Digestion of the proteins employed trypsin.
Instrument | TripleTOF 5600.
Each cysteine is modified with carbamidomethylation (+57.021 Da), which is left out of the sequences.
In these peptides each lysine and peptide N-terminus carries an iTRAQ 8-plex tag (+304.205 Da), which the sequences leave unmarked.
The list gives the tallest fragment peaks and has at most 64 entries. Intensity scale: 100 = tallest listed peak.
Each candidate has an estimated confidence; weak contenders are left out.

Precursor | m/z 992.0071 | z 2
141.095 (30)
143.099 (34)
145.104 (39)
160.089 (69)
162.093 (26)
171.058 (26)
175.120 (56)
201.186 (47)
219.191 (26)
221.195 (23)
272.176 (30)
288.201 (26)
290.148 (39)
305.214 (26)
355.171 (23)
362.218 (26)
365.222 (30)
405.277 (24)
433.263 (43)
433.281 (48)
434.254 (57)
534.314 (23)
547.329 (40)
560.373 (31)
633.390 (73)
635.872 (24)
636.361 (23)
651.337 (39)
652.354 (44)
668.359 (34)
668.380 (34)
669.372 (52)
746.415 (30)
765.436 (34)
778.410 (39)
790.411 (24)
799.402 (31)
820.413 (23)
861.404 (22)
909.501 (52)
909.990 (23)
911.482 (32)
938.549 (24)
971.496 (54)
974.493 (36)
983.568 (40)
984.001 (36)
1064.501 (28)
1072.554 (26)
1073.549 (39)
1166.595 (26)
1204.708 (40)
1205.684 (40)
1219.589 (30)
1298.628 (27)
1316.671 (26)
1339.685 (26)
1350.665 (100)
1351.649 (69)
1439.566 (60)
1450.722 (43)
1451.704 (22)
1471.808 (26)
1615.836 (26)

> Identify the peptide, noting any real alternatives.
QTVMFTATMPPAVER [probable, 90%]

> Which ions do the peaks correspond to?
y_1 (175.120) | cleaved tag (305.214) | int PPAV (365.222) | a_1 (405.277) | b_1 (433.263) | b_2 (534.314) | b_3 (633.390) | y_6-NH3 (651.337) | y_6 (668.380) | b_4-H2O (746.415) | y_7 (799.402) | b_5 (911.482) | y_9 (971.496) | y_10 (1072.554) | b_8-H2O (1166.595) | b_9-NH3 (1298.628) | y_12 (1350.665)